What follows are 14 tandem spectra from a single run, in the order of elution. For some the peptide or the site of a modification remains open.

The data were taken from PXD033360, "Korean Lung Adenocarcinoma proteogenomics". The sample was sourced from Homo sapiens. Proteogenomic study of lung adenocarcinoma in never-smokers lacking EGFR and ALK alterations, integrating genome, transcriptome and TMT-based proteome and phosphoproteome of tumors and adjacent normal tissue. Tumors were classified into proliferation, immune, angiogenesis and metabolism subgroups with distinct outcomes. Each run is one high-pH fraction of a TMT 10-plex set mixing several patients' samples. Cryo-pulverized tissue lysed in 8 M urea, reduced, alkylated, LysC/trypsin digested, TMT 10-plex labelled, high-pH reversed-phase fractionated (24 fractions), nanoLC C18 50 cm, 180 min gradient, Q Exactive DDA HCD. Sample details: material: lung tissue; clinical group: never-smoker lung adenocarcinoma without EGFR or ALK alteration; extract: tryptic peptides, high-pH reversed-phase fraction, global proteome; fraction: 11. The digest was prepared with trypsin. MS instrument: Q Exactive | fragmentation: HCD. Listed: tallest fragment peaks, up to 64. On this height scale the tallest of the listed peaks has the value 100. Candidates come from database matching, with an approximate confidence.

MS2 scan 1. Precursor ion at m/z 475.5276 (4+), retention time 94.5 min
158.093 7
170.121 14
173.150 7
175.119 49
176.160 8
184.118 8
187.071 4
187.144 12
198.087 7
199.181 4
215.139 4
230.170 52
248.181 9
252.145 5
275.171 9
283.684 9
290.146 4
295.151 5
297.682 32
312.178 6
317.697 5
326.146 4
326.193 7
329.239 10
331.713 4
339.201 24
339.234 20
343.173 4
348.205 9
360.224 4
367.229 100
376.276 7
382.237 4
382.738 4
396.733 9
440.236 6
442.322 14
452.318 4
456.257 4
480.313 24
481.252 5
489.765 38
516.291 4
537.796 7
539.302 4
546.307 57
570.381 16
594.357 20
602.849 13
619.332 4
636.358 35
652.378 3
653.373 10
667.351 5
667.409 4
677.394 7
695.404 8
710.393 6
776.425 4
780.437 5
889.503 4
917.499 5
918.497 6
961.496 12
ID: (tmt)-HLNTLLGERPVQHR
Match confidence: 99%
Elemental formula: C80[13C]4H140N27[15N]O22
Interpreted peaks: b1 = 367.229, y9++ = 546.307, whole tag = 230.170, y1 = 175.119, y8++ = 489.765, y5 = 636.358, b3++ = 297.682, b2 = 480.313, b4-H2O++ = 339.201, b3 = 594.357, a1 = 339.234, y10++ = 602.849, int. TL-CO = 187.144, y8-NH3 = 961.496, y11++ = 653.373, b4++ = 348.205, y6++ = 396.733, b1++ = 184.118, b4 = 695.404, y9-NH3++ = 537.796, b4-H2O = 677.394, y1-NH3 = 158.093, y3 = 440.236, y12++ = 710.393, y2 = 312.178, y8-NH3++ = 481.252, y2-NH3 = 295.151, a2 = 452.318, int. GER = 343.173, a4 = 667.409, y5-NH3 = 619.332, int. LGER = 456.257, int. TL = 215.139, y4 = 539.302, int. GE = 187.071

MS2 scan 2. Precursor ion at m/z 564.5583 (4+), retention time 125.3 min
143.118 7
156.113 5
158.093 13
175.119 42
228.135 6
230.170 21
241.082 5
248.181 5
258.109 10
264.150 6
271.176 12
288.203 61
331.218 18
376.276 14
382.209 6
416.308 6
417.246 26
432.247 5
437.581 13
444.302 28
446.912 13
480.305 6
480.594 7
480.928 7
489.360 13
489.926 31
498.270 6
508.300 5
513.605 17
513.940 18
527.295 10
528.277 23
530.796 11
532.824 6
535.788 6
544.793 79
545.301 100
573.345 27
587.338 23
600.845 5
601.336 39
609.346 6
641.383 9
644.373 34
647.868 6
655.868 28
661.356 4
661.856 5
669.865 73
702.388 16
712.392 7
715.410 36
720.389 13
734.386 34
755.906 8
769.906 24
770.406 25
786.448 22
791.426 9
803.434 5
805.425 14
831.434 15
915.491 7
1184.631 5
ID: (tmt)-TLEEETRIHEAAVQELR selected as M+2
Match confidence: 99%
Elemental formula: C93[13C]4H162N27[15N]O33
Interpreted peaks: y4 = 545.301, b7++ = 544.793, b9++ = 669.865, y2 = 288.203, y1 = 175.119, b8++ = 601.336, y6 = 715.410, y5 = 644.373, b10++ = 734.386, b10+++ = 489.926, b2 = 444.302, b3 = 573.345, y3 = 417.246, b11++ M+1 = 770.406, b11++ = 769.906, y4-NH3 = 528.277, y7 = 786.448, whole tag = 230.170, b1 = 331.218, b11+++ M+1 = 513.940, b11+++ = 513.605, b4 = 702.388, b5 = 831.434, b12++ = 805.425, b9+++ = 446.912, y1-NH3 = 158.093, y2-NH3 = 271.176, y4-H2O = 527.295, int. QE = 258.109, y8 = 915.491, int. VQ = 228.135, y4-H2O++ = 264.150, b7-H2O++ = 535.788, a2 = 416.308, b8-NH3 = 1184.631, int. TRIH = 508.300, b9-NH3++ M+1 = 661.856, a5 = 803.434, b9-NH3++ = 661.356

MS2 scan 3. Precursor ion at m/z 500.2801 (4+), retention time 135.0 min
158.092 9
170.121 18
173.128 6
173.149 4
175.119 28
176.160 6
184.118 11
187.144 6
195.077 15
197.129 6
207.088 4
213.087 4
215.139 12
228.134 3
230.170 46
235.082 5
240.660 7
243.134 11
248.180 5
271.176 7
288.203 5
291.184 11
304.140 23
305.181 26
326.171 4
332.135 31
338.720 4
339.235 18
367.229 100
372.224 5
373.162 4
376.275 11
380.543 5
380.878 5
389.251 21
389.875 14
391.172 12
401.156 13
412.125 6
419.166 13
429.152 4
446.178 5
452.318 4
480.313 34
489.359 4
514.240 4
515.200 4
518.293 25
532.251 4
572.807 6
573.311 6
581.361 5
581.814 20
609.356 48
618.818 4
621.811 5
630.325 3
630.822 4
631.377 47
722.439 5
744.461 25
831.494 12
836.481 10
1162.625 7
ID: (tmt)-HLEINPD(-h2o)HSIIETLR
Match confidence: 85%
Elemental formula: C86[13C]4H145N24[15N]O26
Interpreted peaks: b1 = 367.229, b3 = 609.356, y5 = 631.377, whole tag = 230.170, b2 = 480.313, int. PD(-h2o)H = 332.135, y1 = 175.119, b3++ = 305.181, y6 = 744.461, y4 = 518.293, y3 = 389.251, y10++ = 581.814, a1 = 339.235, int. PD(-h2o) = 195.077, b8+++ = 389.875, int. PD(-h2o)HS = 419.166, int. TL = 215.139, y7 = 831.494, b1++ = 184.118, int. LE = 243.134, b5 = 836.481, y1-NH3 = 158.092, b2++ = 240.660, y2-NH3 = 271.176, y10 = 1162.625, int. TL-H2O = 197.129, int. TL-CO = 187.144, y10-H2O++ M+1 = 573.311, y10-H2O++ = 572.807, int. D(-h2o)H = 235.082, y3-NH3 = 372.224, y2 = 288.203, b4 = 722.439, a3 = 581.361, int. NPD(-h2o)H = 446.178, y11-NH3++ M+1 = 630.822, int. D(-h2o)H-CO = 207.088, b9-H2O++ = 618.818, a2 = 452.318, int. PD(-h2o)HSI = 532.251, y11-NH3++ = 630.325, int. IN = 228.134

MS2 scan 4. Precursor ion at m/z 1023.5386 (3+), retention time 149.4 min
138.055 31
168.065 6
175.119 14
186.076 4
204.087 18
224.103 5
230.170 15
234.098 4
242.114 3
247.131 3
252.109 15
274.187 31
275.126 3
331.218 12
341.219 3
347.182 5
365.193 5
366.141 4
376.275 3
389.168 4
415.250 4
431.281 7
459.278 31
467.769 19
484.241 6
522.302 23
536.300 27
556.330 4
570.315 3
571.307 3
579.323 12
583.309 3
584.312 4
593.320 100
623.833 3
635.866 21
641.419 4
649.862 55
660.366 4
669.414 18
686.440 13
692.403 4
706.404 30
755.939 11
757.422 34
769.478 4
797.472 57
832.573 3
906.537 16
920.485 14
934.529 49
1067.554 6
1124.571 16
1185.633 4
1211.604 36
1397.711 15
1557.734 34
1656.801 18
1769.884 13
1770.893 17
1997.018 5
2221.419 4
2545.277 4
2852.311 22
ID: (tmt)-TQPLQHHNLLVC(cam)SVSGFYPGSIEVR selected as M+1
Match confidence: 99%
Elemental formula: C134[13C]4H216N37[15N]O39S
Interpreted peaks: b8++ = 593.320, b5 = 797.472, b9++ = 649.862, b6 = 934.529, y11 = 1211.604, y7 = 757.422, y14 = 1557.734, b2 = 459.278, y2 = 274.187, b10++ = 706.404, b7++ = 536.300, b6++ = 467.769, y15 = 1656.801, b4 = 669.414, y16 M+1 = 1770.893, a6 = 906.537, y10 = 1124.571, int. HN = 252.109, whole tag = 230.170, y13 = 1397.711, y1 = 175.119, y8 = 920.485, y16 = 1769.884, b1 = 331.218, b11++ = 755.939, a2 = 431.281, y9 = 1067.554, int. PGSIE = 484.241, int. PGS-H2O = 224.103, int. HNL = 365.193, y18 = 1997.018, a4 = 641.419, b3 = 556.330, b8 = 1185.633, b8-H2O++ = 584.312, y6 = 660.366, a5 = 769.478, int. HHN = 389.168, int. PGSIEV = 583.309, int. HH = 275.126, int. PGS = 242.114, int. NLL = 341.219, int. HH-CO = 247.131

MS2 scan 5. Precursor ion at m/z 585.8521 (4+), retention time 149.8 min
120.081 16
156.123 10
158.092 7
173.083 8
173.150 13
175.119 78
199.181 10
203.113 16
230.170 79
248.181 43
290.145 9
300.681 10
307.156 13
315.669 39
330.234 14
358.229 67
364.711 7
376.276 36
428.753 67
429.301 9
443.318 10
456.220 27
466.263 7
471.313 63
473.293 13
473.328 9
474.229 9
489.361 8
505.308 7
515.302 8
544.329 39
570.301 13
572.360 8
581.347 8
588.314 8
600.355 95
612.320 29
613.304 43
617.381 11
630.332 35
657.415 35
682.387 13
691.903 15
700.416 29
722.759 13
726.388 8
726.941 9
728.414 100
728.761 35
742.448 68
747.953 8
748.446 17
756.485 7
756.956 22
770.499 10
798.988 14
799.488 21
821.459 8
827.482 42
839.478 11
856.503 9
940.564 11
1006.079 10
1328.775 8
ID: (tmt)-QLEQVIAK(tmt)DLLPSRDR selected as M+1
Match confidence: 99%
Elemental formula: C97[13C]8H181N27[15N]2O30
Interpreted peaks: b4 = 728.414, b3 = 600.355, whole tag = 230.170, y1 = 175.119, b9++ = 742.448, b1 = 358.229, y7++ = 428.753, b2 = 471.313, y5-NH3 = 613.304, b5 = 827.482, y5++ = 315.669, int. AK(tmt)D = 544.329, int. IAK(tmt)D = 657.415, y5 = 630.332, y10++ = 700.416, y5-H2O = 612.320, int. PSRD = 456.220, y11++ = 756.956, a5 = 799.488, y11-NH3++ = 748.446, y10-NH3++ = 691.903, b10++ = 798.988, a1 = 330.234, int. K(tmt)D = 473.293, y5-NH3++ = 307.156, y7-NH3 = 839.478, b6 = 940.564, a2 = 443.318, y7 = 856.503, int. AK(tmt) = 429.301, y2 = 290.145, y11-H2O++ = 747.953, y6-NH3 = 726.388, y9 = 1328.775, a3 = 572.360, p-NH3++++ = 581.347, y1-NH3 = 158.092

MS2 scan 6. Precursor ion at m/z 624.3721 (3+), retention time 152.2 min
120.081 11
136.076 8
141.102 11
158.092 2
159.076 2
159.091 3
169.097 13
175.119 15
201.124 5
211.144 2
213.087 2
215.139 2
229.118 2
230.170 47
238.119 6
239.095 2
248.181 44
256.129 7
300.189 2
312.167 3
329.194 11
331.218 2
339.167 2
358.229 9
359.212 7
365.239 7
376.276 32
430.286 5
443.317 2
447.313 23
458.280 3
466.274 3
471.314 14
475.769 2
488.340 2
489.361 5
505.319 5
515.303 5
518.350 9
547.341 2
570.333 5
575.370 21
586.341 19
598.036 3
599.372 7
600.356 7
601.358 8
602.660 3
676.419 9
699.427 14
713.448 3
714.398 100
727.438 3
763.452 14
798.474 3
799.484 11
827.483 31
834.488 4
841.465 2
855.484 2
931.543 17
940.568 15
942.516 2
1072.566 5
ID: (tmt)-GALQN(deam)IIPASTGAAK(tmt)
Match confidence: 90%
Next best: (tmt)-GALQ(deam)NIIPASTGAAK(tmt) (5%)
Elemental formula: C77[13C]8H145N19[15N]2O25
Interpreted peaks for the leading candidate: b5 = 714.398, whole tag = 230.170, y1 = 376.276, b6 = 827.483, y2 = 447.313, y4 = 575.370, y8 = 931.543, b7 = 940.568, b3 = 471.314, y6 = 763.452, int. PA = 169.097, a6 = 799.484, int. PA-CO = 141.102, y5 = 676.419, b2 = 358.229, y3 = 518.350, b4 = 599.372, int. PAS = 256.129, int. PAS-H2O = 238.119, y2-NH3 = 430.286, int. N(deam)I-CO = 201.124, y7 = 834.488, y8++ = 466.274, int. AS = 159.076, a3 = 443.317, int. N(deam)I = 229.118, int. IP = 211.144

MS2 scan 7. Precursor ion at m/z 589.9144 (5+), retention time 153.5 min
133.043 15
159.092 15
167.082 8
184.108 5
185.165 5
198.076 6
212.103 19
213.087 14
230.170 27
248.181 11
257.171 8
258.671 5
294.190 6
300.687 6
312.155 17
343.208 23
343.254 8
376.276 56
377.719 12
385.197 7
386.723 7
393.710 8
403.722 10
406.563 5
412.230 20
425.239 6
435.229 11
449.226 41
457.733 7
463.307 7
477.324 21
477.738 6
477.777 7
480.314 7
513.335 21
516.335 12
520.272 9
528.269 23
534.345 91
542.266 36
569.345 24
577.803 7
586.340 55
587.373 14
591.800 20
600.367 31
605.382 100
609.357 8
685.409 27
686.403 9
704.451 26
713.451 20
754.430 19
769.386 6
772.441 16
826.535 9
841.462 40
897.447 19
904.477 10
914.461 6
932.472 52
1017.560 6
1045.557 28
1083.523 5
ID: (tmt)-IHEC(cam)QWVVEDAPNPDVLLSHK(tmt) selected as M+1
Match confidence: 99%
Elemental formula: C126[13C]8H208N32[15N]2O38S
Interpreted peaks: y1 = 376.276, b5++ = 449.226, b6++ = 542.266, y3 = 600.367, whole tag = 230.170, y8++ = 569.345, y2 = 513.335, y4 = 713.451, b7++ = 591.800, b5 = 897.447, int. PDV = 312.155, immonium W = 159.092, immonium C(cam) = 133.043, y5 = 826.535, b1 = 343.254, b3 = 609.357, y2++ = 257.171, b4++ = 385.197, b2 = 480.314, y6++ = 463.307, y3++ = 300.687, int. PDVL = 425.239, b4 = 769.386, b6 = 1083.523

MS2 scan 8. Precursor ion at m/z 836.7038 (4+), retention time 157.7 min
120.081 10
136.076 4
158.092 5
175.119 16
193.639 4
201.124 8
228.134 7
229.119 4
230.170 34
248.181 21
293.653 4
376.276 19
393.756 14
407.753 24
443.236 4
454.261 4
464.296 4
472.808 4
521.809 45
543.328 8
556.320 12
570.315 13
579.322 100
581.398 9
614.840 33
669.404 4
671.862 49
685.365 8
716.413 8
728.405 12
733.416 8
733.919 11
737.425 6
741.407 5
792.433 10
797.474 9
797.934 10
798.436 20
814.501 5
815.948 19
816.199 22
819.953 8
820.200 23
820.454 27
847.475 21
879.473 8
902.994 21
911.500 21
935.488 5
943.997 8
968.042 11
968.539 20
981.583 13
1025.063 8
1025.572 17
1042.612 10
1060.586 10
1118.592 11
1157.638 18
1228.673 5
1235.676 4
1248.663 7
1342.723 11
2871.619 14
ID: (tmt)-RLVSELDDANLQVENVRDQALILM(ox)NAR selected as M+3
Match confidence: 85%
Elemental formula: C138[13C]4H243N42[15N]O47S
Interpreted peaks: b8++ = 579.322, b10++ = 671.862, b7++ = 521.809, whole tag = 230.170, b9++ = 614.840, p-CH4SO++++ M+2 = 820.454, b5++ = 407.753, p-CH4SO++++ M+1 = 820.200, y15-CH4SO++ = 847.475, b8 = 1157.638, y1 = 175.119, b8-H2O++ = 570.315, y9-CH4SO = 981.583, b11++ = 728.405, y5-CH4SO = 556.320, b10 = 1342.723, b7 = 1042.612, b12++ = 792.433, b5-NH3 = 797.474, b3-NH3 = 581.398, y15++ = 879.473, p-CH4SO++++ = 819.953, int. LD-CO = 201.124, int. NL = 228.134, b5 = 814.501, b9 = 1228.673, y1-NH3 = 158.092, b6++ = 464.296, y4-CH4SO = 443.236, b1++ = 193.639, y6-CH4SO = 669.404, int. LD = 229.119

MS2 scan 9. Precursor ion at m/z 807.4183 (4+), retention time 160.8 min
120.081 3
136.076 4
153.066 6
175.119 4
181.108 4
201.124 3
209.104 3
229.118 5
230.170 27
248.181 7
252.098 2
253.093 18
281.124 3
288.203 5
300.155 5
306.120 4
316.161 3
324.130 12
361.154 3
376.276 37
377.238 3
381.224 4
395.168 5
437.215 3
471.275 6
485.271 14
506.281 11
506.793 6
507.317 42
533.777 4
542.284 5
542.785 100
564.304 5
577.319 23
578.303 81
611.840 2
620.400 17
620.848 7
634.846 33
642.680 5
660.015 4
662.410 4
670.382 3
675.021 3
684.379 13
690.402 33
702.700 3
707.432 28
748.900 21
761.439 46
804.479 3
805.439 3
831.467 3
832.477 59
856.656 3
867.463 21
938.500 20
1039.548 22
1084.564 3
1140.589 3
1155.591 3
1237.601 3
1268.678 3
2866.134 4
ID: (tmt)-FEALAAHDALVELSGAM(ox)NTTAC(cam)SLMK(tmt) selected as M+1
Match confidence: 98%
Elemental formula: C133[13C]8H231N33[15N]2O44S3
Interpreted peaks: b8++ = 542.785, b9++ = 578.303, b6 = 832.477, b5 = 761.439, y2 = 507.317, y1 = 376.276, b10++ = 634.846, b4 = 690.402, y4 = 707.432, whole tag = 230.170, b3 = 577.319, y7 = 1039.548, b12++ = 748.900, y5 = 867.463, y6 = 938.500, int. HD = 253.093, y3 = 620.400, b7++ = 485.271, b11++ = 684.379, int. AHD = 324.130, b2 = 506.281, int. DAL = 300.155, int. AAHD = 395.168, int. VE = 229.118, a4 = 662.410, int. AH-CO = 181.108, b8-H2O++ = 533.777, b1 = 377.238, b8 = 1084.564, a6 = 804.479, int. AH = 209.104, b10 = 1268.678, int. HDAL = 437.215, y8 = 1140.589, int. C(cam)SL = 361.154, y9-NH3 = 1237.601, int. LS = 201.124, immonium F = 120.081, b13++ = 805.439, b9 = 1155.591

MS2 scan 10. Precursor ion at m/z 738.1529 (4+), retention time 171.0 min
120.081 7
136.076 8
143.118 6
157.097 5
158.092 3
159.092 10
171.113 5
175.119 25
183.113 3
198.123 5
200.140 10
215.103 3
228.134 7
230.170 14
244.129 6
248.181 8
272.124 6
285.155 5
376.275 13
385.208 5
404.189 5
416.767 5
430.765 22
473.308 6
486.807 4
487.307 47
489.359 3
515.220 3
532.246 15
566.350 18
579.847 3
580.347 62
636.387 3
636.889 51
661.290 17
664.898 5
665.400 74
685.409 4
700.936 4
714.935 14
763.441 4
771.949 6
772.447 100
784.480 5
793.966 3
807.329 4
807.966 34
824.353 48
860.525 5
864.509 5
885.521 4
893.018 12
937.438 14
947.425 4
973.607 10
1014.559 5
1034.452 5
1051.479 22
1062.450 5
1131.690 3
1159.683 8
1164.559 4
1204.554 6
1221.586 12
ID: (tmt)-K(tmt)GSELWLGVDALGLNIYEQNDR selected as M+1
Match confidence: 99%
Elemental formula: C126[13C]8H212N32[15N]2O40
Interpreted peaks: b10++ = 772.447, b8++ = 665.400, b6++ = 580.347, b7++ = 636.889, y6 = 824.353, b5++ = 487.307, b11++ = 807.966, y1 = 175.119, y8 = 1051.479, b4++ = 430.765, y5 = 661.290, y4 = 532.246, y7 = 937.438, whole tag = 230.170, b9++ = 714.935, y10 = 1221.586, b13++ = 893.018, int. LN-CO = 200.140, immonium W = 159.092, b5 = 973.607, immonium Y = 136.076, b6 = 1159.683, int. LN = 228.134, int. GVD = 272.124, y10-NH3 = 1204.554, int. LG-CO = 143.118, y8-NH3 = 1034.452, int. LG = 171.113, b4 = 860.525, int. GLN = 285.155, y3 = 404.189, int. LGVD = 385.208, b12++ = 864.509, int. GV = 157.097, y6-NH3 = 807.329, b10-H2O++ = 763.441, y9 = 1164.559, a6 = 1131.690, y4-NH3 = 515.220, int. VD = 215.103, y1-NH3 = 158.092

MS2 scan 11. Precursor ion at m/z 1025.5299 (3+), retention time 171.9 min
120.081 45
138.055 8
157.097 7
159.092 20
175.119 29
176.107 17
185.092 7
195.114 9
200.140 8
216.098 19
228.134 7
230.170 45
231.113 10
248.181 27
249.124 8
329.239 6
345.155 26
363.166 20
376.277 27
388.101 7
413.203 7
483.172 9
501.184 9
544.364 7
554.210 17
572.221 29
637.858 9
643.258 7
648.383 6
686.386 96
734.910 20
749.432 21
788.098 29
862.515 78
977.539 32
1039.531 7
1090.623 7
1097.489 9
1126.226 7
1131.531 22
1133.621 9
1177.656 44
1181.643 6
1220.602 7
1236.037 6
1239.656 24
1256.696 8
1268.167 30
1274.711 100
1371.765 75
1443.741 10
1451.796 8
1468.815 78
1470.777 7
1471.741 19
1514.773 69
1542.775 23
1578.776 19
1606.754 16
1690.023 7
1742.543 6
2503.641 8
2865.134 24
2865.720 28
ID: FTNIGPDTM(ox)RVTWAPPPSIDLTNFLVR
Match confidence: 75%
Next best: FTNIGP(ox)DTMRVTWAPPPSIDLTNFLVR (10%); FTNIGPDTMRVTW(ox)APPPSIDLTNFLVR (5%)
Interpreted peaks for the leading candidate: y11 = 1274.711, y12++ = 686.386, y13 = 1468.815, y7 = 862.515, y12 = 1371.765, immonium F = 120.081, y10 = 1177.656, y8 = 977.539, y1 = 175.119, b3-H2O = 345.155, b14-CH4SO = 1542.775, b10-H2O = 1131.531, y6 = 749.432, y13++ = 734.910, immonium W = 159.092, b3 = 363.166, b13-CH4SO = 1471.741, int. TN = 216.098, b2-H2O = 231.113, y11++ = 637.858, int. PP = 195.114, int. NI-CO = 200.140, b2 = 249.124, y11-H2O = 1256.696, y13-NH3 = 1451.796, int. NI = 228.134, int. PSID = 413.203, y9 = 1090.623, int. PS = 185.092, int. PS-CO = 157.097, y5 = 648.383

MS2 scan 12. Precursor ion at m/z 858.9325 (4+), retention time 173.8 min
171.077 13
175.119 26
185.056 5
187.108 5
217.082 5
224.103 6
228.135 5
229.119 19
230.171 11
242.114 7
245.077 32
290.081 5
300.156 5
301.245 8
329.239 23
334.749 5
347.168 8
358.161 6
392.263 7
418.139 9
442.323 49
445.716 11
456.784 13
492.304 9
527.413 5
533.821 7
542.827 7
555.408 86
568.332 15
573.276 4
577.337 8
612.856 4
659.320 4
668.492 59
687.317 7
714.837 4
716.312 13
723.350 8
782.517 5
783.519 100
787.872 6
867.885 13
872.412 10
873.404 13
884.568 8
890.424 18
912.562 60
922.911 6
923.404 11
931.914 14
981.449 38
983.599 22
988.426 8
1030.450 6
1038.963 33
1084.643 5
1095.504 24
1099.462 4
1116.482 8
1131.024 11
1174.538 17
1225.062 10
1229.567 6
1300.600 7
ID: (tmt)-VLILDEATSALDVQC(cam)EQALQDWNSRGDR selected as M+1
Match confidence: 99%
Elemental formula: C142[13C]4H236N41[15N]O51S
Interpreted peaks: b5 = 783.519, b3 = 555.408, b6 = 912.562, b4 = 668.492, b2 = 442.323, y16++ = 981.449, y17++ = 1038.963, int. DE = 245.077, y1 = 175.119, y18++ = 1095.504, b1 = 329.239, b7 = 983.599, int. LD = 229.119, y7 = 890.424, y20++ = 1174.538, y15++ = 931.914, y14++ = 867.885, y7-NH3 = 873.404, y7++ = 445.716, y15-NH3++ = 923.404, whole tag = 230.171, y19++ = 1131.024, y21++ = 1225.062, y7-H2O = 872.412, int. QC(cam)E = 418.139, y12++ = 723.350, y9-NH3 = 1116.482, y8-NH3 = 988.426, a6 = 884.568, a1 = 301.245, y3 = 347.168, y11-NH3 = 1300.600, y6-NH3 = 687.317, int. LDE = 358.161, y17-NH3++ = 1030.450, y13++ = 787.872, y15-H2O++ = 922.911, y10-NH3 = 1229.567, int. ALD = 300.156, b8 = 1084.643, a3 = 527.413, int. DE-CO = 217.082, int. VQ = 228.135, int. C(cam)E = 290.081, y11++ = 659.320, y12-NH3++ = 714.837, y5-NH3 = 573.276

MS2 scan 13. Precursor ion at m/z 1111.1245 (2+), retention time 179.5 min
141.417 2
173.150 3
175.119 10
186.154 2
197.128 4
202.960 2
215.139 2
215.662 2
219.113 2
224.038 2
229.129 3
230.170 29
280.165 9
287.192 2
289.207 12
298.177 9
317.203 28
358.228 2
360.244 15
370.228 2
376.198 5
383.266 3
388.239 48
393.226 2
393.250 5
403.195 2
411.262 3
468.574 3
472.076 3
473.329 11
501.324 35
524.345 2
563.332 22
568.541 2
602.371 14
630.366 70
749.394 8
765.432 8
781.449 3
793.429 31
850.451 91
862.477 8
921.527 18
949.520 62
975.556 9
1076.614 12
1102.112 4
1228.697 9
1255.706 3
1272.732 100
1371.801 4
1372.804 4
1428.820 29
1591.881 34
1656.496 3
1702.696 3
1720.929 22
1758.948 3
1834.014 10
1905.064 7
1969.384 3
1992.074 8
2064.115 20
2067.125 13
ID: (tmt)-SALEYGVPVTLIGEAVFAR
Match confidence: 99%
Elemental formula: C100[13C]4H166N23[15N]O29
Interpreted peaks: y12 = 1272.732, b6 = 850.451, b4 = 630.366, b7 = 949.520, b2 = 388.239, b3 = 501.324, y15 = 1591.881, b5 = 793.429, whole tag = 230.170, y14 = 1428.820, b1 = 317.203, y5 = 563.332, y16 = 1720.929, a7 = 921.527, a2 = 360.244, a4 = 602.371, a1 = 289.207, y10 = 1076.614, a3 = 473.329, y17 = 1834.014, y1 = 175.119, int. PVT-H2O = 280.165, int. PVT = 298.177, y9 = 975.556, y8 = 862.477, y7 = 749.394, a5 = 765.432, y18 = 1905.064, y3-NH3 = 376.198, int. VP = 197.128, p-H2O++ = 1102.112, y13 M+1 = 1372.804, y13 = 1371.801, y2-NH3 = 229.129, int. PVTL = 411.262, y12-NH3 = 1255.706, int. PVTLI = 524.345, y3 = 393.226, int. FA = 219.113, b2-H2O = 370.228, int. TL = 215.139

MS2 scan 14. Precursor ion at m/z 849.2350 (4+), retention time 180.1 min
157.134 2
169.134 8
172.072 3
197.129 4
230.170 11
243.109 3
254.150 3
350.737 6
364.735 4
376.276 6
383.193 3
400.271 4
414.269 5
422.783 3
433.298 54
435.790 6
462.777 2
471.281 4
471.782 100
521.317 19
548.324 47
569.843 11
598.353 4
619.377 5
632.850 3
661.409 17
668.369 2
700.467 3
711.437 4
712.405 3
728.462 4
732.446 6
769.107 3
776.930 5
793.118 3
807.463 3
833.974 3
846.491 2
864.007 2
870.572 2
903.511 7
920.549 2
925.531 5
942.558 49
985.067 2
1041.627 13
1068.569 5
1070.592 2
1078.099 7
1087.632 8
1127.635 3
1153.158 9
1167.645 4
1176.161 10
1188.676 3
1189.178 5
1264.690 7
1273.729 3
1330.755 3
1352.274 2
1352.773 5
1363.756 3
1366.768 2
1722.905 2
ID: (tmt)-RTGAIVDVPVGEELLGRVVDALGNAIDGK(tmt) selected as M+2
Match confidence: 90%
Elemental formula: C143[13C]8H257N39[15N]2O46
Interpreted peaks: b7++ = 471.782, y2 = 433.298, b7 = 942.558, y3 = 548.324, b8++ = 521.317, y4 = 661.409, b8 = 1041.627, b9++ = 569.843, whole tag = 230.170, y21++ = 1176.161, b20++ = 1153.158, int. VP-CO = 169.134, y9 = 1087.632, y19++ = 1078.099, y7 = 903.511, y5 = 732.446, y1 = 376.276, b13++ = 776.930, b7-NH3 = 925.531, b21++ M+1 = 1189.178, b6++ = 414.269, b10++ = 619.377, b4-NH3 = 598.353, y21-NH3++ = 1167.645, b5-NH3 = 711.437, b5 = 728.462, int. VP = 197.129, b5++ = 364.735, a5 = 700.467, b21++ = 1188.676, b12++ = 712.405, b20+++ = 769.107, b23++ = 1273.729, int. PVG = 254.150, int. PVGE = 383.193, y20++ = 1127.635, int. GN = 172.072, b24++ = 1330.755, y14++ = 807.463, int. GNA = 243.109, y15++ = 864.007, y16++ = 920.549, y6 = 846.491, b7-H2O++ = 462.777, y17++ = 985.067